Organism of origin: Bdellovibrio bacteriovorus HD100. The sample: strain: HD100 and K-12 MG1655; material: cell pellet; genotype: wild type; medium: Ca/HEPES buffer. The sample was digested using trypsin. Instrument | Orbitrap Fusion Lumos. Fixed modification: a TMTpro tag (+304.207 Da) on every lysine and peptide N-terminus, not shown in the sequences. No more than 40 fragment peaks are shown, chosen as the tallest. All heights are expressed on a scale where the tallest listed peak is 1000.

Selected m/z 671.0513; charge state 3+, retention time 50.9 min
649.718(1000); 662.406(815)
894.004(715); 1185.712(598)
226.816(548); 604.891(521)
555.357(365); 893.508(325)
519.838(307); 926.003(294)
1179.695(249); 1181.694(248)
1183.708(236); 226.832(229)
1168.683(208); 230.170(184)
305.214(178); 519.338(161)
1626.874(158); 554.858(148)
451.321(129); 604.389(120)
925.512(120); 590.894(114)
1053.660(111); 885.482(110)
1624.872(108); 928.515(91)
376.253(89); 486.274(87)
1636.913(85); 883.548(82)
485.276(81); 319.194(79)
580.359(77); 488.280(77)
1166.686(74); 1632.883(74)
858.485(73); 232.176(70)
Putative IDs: {"M[Oxidation]KELSSMEK": 0.45, "MKELSSM[Oxidation]EK": 0.45}
The doubt is over which residue is modified.
Taxon: Bdellovibrio bacteriovorus
Assignments (best match): y1 451.321, y2 580.359, y5 885.482, prec-CH4SO+++ 649.718, tag ion 305.214